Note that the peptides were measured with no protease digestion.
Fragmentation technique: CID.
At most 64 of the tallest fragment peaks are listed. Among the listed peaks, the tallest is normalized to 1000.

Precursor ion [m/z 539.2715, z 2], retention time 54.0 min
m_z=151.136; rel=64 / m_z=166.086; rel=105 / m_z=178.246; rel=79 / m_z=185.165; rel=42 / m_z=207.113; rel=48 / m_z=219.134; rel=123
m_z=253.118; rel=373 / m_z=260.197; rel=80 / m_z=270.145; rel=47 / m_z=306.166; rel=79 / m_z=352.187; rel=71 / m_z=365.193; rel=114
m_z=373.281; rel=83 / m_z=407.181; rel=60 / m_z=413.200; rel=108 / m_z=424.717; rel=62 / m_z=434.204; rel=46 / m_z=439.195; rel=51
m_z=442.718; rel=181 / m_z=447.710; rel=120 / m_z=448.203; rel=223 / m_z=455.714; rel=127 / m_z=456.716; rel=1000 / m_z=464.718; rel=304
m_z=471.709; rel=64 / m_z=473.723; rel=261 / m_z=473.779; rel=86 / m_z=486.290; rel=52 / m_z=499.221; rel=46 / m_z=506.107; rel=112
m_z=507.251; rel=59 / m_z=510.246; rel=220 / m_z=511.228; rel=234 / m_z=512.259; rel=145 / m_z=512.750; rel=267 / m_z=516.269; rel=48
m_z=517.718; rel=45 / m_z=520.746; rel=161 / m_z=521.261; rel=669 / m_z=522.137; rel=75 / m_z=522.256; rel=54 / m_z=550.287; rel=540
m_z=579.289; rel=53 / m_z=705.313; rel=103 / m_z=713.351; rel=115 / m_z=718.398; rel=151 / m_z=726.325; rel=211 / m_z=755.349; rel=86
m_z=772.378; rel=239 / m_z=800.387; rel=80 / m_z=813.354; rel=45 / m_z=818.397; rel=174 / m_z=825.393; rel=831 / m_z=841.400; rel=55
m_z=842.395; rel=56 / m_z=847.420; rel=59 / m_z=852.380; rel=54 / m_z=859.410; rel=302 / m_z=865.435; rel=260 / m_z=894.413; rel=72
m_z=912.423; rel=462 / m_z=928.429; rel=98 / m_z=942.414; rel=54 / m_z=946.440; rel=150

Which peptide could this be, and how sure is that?
1. QHVYPFSSL (confidence 0.99)

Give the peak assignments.
219.134 y2
306.166 y3
365.193 b3
464.718 b8-H2O(2+)
473.723 b8(2+)
510.246 b4-H2O
511.228 b4-NH3
550.287 y5
713.351 y6
755.349 b6-NH3
772.378 b6
841.400 b7-H2O
859.410 b7
928.429 b8-H2O
946.440 b8
Probably mixed in: NVHDIM(+15.99)VSF, charge 2, m/z 539.26; its peaks: y1 166.086, y2 253.118, y3 352.187, y4 499.221, b5 579.289, b6 726.325, b7 825.393, b8 912.423